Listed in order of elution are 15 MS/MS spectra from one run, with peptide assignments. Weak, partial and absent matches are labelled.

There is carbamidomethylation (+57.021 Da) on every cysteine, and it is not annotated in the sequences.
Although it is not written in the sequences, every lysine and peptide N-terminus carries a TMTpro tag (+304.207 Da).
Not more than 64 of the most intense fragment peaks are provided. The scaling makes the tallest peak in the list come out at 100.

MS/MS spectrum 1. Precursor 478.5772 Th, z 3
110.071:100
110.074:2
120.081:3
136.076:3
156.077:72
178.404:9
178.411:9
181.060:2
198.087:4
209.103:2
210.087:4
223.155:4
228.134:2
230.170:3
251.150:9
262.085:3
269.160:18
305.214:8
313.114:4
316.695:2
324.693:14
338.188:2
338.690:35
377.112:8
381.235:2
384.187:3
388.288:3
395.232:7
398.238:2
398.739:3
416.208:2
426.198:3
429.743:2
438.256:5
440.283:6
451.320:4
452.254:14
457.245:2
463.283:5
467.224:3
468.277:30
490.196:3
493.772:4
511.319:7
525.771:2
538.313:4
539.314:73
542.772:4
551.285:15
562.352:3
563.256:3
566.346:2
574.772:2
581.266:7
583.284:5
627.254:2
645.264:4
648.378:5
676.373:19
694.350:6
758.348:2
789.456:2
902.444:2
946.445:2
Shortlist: {"YAHLNM(ox)DLH": "almost certain, 99%"}
Bonds covered: 8 of 8
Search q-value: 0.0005
Source protein: KH domain-containing, RNA-binding, signal transduction-associated protein 1 (KHDRBS1, Q07666)
Organism: Homo sapiens
Neutral mass: 1432.710 Da
Peak assignments: 110.071: Imm-H, 136.076: Imm-Y, 156.077: y1+, 209.103: int AH, 228.134: int LN, 251.150: y2-H2O+, 262.085: int NM(ox), 269.160: y2+, 305.214: whole tag, 338.690: b3++, 377.112: int NM(ox)D, 384.187: y3+, 395.232: b4++, 440.283: a1+, 452.254: b5++, 457.245: precursor-CH4SO+++, 467.224: y4-CH4SO+, 468.277: b1+, 490.196: int LNM(ox)D, 511.319: a2+, 525.771: b6++, 539.314: b2+, 574.772: b7-NH3++, 581.266: y5-CH4SO+, 583.284: b7++, 627.254: y5-H2O+, 645.264: y5+, 648.378: a3+, 676.373: b3+, 694.350: y6-CH4SO+, 758.348: y6+, 789.456: b4+, 902.444: y8-CH4SO+

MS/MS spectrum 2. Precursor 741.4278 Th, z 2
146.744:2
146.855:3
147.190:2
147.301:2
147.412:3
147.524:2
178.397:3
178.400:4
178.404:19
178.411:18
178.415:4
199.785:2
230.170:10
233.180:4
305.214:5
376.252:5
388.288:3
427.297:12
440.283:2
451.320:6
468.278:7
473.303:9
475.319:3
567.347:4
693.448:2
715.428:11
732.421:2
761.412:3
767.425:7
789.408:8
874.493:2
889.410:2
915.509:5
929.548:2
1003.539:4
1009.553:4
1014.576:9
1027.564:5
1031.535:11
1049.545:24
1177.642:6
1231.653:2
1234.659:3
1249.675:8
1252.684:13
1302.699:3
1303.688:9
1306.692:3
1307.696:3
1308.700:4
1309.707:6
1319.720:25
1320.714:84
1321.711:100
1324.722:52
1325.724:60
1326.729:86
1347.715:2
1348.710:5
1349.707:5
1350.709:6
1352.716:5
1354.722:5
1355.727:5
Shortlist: no confident match
Neutral mass: 1480.841 Da

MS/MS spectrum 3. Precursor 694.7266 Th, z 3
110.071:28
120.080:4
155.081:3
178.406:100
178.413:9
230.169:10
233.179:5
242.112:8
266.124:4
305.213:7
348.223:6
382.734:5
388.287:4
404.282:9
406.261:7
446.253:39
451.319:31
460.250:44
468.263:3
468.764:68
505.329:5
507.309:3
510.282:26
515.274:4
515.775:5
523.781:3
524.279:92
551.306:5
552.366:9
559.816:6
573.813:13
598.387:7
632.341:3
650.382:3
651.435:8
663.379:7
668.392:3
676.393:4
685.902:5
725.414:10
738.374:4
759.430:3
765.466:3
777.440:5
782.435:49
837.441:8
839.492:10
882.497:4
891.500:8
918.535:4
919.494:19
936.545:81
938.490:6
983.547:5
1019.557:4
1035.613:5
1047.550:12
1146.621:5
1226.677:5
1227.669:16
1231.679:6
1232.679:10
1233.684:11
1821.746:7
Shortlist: {"VTYGGHQVPGSPFK": "almost certain, 99%"}
Bonds covered: 12 of 13
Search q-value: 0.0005
Source protein: Filamin-A (FLNA, P21333)
Organism: Homo sapiens
Neutral mass: 2081.158 Da
Peak assignments: 110.071: Imm-H, 120.080: Imm-F, 155.081: int PG, 242.112: int PGS, 266.124: int HQ, 305.213: whole tag, 348.223: y3++, 382.734: y4-H2O++, 404.282: b1+, 451.319: y1+, 460.250: b6++, 505.329: b2+, 515.274: b7-H2O++, 515.775: b7-H2O++ M+1, 524.279: b7++, 573.813: b8++, 598.387: y2+, 650.382: b3-H2O+, 668.392: b3+, 725.414: b4+, 782.435: b5+, 839.492: y5+, 891.500: a6+, 918.535: y6-H2O+, 919.494: b6+, 936.545: y6+, 1019.557: a7+, 1035.613: y7+, 1047.550: b7+, 1146.621: b8+

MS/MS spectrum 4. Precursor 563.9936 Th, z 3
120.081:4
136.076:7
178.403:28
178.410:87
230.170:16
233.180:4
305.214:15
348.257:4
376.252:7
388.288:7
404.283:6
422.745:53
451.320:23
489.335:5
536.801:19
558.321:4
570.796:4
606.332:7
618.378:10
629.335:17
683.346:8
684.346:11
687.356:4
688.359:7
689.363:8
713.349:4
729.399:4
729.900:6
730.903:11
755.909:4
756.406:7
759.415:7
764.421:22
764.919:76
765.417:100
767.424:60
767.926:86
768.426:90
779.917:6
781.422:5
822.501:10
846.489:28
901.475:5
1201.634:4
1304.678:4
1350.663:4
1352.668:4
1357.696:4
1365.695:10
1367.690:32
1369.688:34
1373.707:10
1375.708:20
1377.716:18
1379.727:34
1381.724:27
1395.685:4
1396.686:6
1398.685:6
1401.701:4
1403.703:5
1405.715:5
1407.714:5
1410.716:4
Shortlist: {"ALELDGQSVK plus a sodium ion in place of a proton (+21.982 Da), site not determined": "about even, 40%", "anything else": "about even, 60%"}
Neutral mass: 1688.959 Da
Peak assignments: 305.214: whole tag, 348.257: a1+, 376.252: b1+, 451.320: y1+, 489.335: b2+, 536.801: y7++, 558.321: precursor-NH3+++, 618.378: b3+, 822.501: y5+, 1201.634: y8+

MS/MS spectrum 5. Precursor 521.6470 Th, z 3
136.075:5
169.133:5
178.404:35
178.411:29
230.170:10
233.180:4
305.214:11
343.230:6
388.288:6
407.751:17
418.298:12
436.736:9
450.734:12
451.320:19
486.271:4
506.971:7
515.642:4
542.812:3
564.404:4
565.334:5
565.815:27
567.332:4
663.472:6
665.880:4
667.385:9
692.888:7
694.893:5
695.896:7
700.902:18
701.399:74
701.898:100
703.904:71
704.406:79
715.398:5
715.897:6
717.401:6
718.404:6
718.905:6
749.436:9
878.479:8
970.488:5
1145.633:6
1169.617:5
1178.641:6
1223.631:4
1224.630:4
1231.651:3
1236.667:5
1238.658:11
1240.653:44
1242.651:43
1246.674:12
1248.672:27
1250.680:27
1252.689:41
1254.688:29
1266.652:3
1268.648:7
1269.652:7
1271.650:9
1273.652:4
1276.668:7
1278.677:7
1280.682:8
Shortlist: {"LTTEEVIK, carrying a sodium ion in place of a proton (+21.982 Da) at an undetermined site": "about even, 40%", "anything else": "about even, 60%"}
Neutral mass: 1561.919 Da
Peak assignments: 305.214: whole tag, 407.751: y4++, 418.298: b1+, 451.320: y1+, 515.642: precursor-H2O+++, 564.404: y2+, 663.472: y3+, 749.436: b4+, 1145.633: y7+

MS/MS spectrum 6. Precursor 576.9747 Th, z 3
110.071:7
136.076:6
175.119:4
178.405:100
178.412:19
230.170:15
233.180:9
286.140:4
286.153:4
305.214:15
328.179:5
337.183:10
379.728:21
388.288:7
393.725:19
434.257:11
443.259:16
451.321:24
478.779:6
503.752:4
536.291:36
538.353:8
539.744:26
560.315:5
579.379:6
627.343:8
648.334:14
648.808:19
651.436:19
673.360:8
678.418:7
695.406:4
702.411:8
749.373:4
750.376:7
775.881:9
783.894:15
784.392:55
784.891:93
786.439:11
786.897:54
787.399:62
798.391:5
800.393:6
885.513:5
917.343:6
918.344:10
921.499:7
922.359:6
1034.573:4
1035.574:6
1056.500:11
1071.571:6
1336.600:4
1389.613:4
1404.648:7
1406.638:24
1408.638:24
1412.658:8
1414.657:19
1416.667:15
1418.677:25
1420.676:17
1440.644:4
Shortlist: {"EYCIADLSK with a sodium ion in place of a proton (+21.982 Da) (unlocalised)": "less likely, 35%", "anything else": "more likely than not, 65%"}
Neutral mass: 1727.902 Da
Peak assignments: 136.076: Imm-Y, 305.214: whole tag, 434.257: b1+, 451.321: y1+, 538.353: y2+, 648.334: y8++, 651.436: y3+

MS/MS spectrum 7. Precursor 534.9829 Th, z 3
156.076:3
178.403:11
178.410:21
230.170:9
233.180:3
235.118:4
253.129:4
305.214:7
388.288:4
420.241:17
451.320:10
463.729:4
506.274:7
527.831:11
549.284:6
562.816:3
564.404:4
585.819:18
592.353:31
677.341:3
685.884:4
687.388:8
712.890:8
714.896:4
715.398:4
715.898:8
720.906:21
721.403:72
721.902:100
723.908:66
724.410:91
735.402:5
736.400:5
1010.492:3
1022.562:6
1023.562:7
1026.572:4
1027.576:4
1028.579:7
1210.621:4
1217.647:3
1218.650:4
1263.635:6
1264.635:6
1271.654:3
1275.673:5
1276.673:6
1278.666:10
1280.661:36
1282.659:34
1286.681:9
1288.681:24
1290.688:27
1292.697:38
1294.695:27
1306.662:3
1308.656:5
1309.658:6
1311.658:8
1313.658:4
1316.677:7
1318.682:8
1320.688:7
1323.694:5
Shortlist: no reliable match
Neutral mass: 1601.927 Da

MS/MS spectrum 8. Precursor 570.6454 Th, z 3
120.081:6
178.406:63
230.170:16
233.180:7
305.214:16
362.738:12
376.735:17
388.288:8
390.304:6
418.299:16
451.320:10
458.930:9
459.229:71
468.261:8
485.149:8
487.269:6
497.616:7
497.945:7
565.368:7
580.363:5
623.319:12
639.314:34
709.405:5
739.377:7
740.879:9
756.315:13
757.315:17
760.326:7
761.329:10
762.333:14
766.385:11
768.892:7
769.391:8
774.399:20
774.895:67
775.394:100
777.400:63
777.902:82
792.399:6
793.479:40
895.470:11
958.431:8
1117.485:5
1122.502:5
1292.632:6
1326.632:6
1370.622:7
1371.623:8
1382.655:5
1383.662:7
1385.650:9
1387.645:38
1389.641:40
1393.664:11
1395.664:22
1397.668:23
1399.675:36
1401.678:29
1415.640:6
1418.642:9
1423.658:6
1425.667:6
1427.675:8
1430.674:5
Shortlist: {"LFLDGEEEK + a sodium ion in place of a proton (+21.982 Da) (site open)": "about even, 40%", "anything else": "about even, 60%"}
Neutral mass: 1708.914 Da
Peak assignments: 120.081: Imm-F, 305.214: whole tag, 390.304: a1+, 418.299: b1+, 451.320: y1+, 459.229: y5++, 565.368: b2+, 580.363: y2+, 709.405: y3+, 793.479: b4+, 1292.632: y8+

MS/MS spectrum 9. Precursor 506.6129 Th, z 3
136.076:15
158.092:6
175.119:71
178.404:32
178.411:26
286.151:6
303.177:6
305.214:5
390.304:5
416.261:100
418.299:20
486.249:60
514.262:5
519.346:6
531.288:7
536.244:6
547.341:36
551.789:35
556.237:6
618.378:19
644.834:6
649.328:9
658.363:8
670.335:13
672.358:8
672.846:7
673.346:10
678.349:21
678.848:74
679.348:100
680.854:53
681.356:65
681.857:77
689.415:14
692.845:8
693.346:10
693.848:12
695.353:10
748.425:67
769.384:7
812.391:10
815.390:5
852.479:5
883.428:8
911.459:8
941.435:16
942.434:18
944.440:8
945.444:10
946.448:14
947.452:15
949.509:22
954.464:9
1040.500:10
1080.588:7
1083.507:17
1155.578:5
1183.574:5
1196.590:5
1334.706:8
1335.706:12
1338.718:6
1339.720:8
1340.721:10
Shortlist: {"LEAAYLDLQR with a sodium ion in place of a proton (+21.982 Da); the site is not settled": "highly likely, 90%"}
Source protein: Tubulin-specific chaperone A (TBCA, O75347)
Organism: Homo sapiens
Neutral mass: 1516.817 Da
Peak assignments: 136.076: Imm-Y, 158.092: y1-NH3+, 175.119: y1+, 286.151: y2-NH3+, 303.177: y2+, 305.214: whole tag, 390.304: a1+, 416.261: y3+, 418.299: b1+, 486.249: y8++, 519.346: a2+, 536.244: y4-NH3+, 547.341: b2+, 618.378: b3+, 649.328: y5-NH3+, 689.415: b4+, 812.391: y6-NH3+, 852.479: b5+, 883.428: y7-NH3+, 954.464: y8-NH3+, 1083.507: y9-NH3+

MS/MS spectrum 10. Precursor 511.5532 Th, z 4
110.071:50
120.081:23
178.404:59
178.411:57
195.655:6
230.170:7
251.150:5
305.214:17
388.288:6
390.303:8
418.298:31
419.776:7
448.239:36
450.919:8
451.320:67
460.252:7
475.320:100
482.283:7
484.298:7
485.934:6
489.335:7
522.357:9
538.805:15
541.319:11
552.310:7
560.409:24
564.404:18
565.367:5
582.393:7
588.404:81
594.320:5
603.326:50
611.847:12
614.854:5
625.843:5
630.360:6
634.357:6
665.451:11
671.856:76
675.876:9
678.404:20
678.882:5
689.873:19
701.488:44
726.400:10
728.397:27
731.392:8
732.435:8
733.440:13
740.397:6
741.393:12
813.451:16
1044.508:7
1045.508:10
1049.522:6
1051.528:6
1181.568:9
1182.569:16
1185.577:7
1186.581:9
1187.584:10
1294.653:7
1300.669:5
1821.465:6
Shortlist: no peptide assigned
Neutral mass: 2042.184 Da

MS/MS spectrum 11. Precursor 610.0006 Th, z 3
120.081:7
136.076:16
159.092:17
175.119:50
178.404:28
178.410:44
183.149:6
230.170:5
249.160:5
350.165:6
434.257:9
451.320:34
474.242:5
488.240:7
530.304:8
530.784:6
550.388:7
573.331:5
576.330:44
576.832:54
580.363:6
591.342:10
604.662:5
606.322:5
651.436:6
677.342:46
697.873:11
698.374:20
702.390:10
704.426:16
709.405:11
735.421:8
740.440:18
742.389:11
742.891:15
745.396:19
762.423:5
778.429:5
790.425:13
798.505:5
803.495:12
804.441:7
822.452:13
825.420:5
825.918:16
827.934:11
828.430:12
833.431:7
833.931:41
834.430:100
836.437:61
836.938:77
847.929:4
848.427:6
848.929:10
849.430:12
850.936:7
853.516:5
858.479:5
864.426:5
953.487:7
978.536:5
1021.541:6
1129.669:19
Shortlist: no confident match
Neutral mass: 1826.980 Da

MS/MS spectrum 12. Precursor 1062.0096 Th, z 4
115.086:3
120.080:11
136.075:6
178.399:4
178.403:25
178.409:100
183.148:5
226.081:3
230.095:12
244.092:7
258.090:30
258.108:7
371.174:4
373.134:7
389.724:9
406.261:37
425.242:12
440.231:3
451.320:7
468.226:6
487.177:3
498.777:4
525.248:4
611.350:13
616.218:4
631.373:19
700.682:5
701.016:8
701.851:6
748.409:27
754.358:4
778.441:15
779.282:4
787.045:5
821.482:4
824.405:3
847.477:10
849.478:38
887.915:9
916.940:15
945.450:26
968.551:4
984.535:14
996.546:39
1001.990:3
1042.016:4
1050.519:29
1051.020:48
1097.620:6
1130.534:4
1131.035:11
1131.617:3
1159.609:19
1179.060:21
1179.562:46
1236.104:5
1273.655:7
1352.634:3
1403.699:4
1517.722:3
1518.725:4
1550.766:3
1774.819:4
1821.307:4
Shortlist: {"TPQFAFYNEDQELPCPLGPGECYELHVHCK via the M+1 peak": "almost certain, 99%"}
Bonds covered: 21 of 29
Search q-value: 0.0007
Source protein: Helicase MOV-10 (MOV10, Q9HCE1)
Organism: Homo sapiens
Neutral mass: 4244.009 Da (M+1 peak)
Peak assignments: 120.080: Imm-F, 136.075: Imm-Y, 226.081: int NE-H2O, 230.095: int PC-CO, 244.092: int NE, 258.090: int PC, 258.108: int QE, 371.174: int LPC, 373.134: int EDQ, 406.261: b1+, 451.320: y1+, 468.226: int LPCP, 487.177: int NEDQ, 525.248: int PCPLG, 611.350: y2+, 631.373: b3+, 700.682: y15+++, 701.016: y15+++ M+1, 748.409: y3+, 754.358: int PQFAFY, 778.441: b4+, 821.482: a5+, 847.477: y4+, 849.478: b5+, 916.940: y12++, 945.450: y13++, 968.551: a6+, 984.535: y5+, 996.546: b6+, 1001.990: y14++, 1050.519: y15++, 1051.020: y15++ M+1, 1097.620: y6+, 1130.534: y16++, 1131.035: y16++ M+1, 1131.617: a7+, 1159.609: b7+, 1179.060: y17++, 1179.562: y17++ M+1, 1273.655: b8+, 1517.722: b10+, 1518.725: b10+ M+1, 1774.819: b12+

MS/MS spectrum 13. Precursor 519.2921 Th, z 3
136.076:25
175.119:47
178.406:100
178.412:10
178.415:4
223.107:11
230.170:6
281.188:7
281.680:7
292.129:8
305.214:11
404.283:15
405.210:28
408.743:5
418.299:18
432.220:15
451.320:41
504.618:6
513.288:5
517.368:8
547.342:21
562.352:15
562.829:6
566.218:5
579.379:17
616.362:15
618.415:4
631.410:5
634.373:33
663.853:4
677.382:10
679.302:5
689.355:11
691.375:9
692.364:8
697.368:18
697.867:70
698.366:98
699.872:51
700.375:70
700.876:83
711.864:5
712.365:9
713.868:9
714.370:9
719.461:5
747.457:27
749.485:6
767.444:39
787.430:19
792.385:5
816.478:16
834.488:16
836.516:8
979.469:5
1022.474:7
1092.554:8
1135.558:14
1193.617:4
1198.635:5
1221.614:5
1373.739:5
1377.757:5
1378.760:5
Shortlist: {"VLTELLEQER + a sodium ion in place of a proton (+21.982 Da) (site open)": "highly likely, 90%"}
Source protein: Treacle protein (TCOF1, Q13428)
Organism: Homo sapiens
Neutral mass: 1554.854 Da
Peak assignments: 175.119: y1+, 292.129: y4++, 305.214: whole tag, 404.283: b1+, 405.210: y6++, 432.220: y3+, 513.288: precursor-H2O+++, 517.368: b2+, 566.218: y4-NH3+, 618.415: b3+, 679.302: y5-NH3+, 719.461: a4+, 747.457: b4+, 792.385: y6-NH3+, 1022.474: y8-NH3+, 1135.558: y9-NH3+

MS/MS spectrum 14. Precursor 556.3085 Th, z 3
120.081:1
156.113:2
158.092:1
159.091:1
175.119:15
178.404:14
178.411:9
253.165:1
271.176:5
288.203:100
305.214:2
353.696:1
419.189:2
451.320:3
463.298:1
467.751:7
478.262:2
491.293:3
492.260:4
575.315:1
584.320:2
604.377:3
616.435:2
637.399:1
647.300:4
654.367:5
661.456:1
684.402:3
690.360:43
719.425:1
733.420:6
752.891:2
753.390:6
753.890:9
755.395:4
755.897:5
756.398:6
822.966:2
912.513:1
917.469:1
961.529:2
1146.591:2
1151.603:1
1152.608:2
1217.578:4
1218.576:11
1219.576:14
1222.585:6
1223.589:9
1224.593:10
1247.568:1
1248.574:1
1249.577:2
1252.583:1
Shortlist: {"WLEVEIAPDIR plus a sodium ion in place of a proton (+21.982 Da), site not determined": "highly likely, 90%"}
Source protein: Protein RRP5 homolog (PDCD11, Q14690)
Organism: Homo sapiens
Neutral mass: 1665.904 Da
Peak assignments: 158.092: y1-NH3+, 159.091: Imm-W, 175.119: y1+, 271.176: y2-NH3+, 288.203: y2+, 305.214: whole tag, 463.298: a1+, 467.751: y8++, 491.293: b1+, 604.377: b2+, 684.402: y6+, 733.420: b3+, 917.469: y8-NH3+

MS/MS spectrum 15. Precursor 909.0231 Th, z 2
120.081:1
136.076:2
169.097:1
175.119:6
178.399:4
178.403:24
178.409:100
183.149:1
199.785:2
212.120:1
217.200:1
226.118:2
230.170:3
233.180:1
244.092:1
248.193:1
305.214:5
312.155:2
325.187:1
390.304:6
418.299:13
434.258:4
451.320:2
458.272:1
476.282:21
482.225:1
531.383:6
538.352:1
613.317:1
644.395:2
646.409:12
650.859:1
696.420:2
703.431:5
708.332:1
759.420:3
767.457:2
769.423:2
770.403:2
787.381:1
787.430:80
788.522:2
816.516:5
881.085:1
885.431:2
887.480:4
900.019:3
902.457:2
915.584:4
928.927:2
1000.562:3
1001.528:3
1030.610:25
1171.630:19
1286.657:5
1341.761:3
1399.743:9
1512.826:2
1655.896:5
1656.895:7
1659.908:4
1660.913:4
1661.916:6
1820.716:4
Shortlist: {"ILDGIVDPVDSTLR": "almost certain, 99%"}
Bonds covered: 9 of 13
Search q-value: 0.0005
Source protein: DNA-dependent protein kinase catalytic subunit (PRKDC, P78527)
Organism: Homo sapiens
Neutral mass: 1816.032 Da
Peak assignments: 175.119: y1+, 305.214: whole tag, 312.155: int VDP, 390.304: a1+, 418.299: b1+, 458.272: y4-H2O+, 476.282: y4+, 531.383: b2+, 613.317: int PVDSTL, 646.409: b3+, 703.431: b4+, 769.423: y7-H2O+, 770.403: y7-NH3+, 787.430: y7+, 788.522: a5+, 816.516: b5+, 885.431: y8-NH3+, 900.019: precursor-H2O++, 902.457: y8+, 915.584: b6+, 1001.528: y9+, 1030.610: b7+, 1171.630: y11+, 1286.657: y12+, 1341.761: b10+, 1399.743: y13+

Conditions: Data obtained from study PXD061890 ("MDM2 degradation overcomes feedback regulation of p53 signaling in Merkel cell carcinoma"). The sample originates from Homo sapiens. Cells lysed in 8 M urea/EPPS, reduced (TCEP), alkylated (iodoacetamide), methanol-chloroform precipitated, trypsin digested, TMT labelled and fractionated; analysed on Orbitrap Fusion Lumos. Peptides were generated by digestion with trypsin. Fragmentation was carried out by HCD, with Orbitrap Fusion Lumos as the instrument.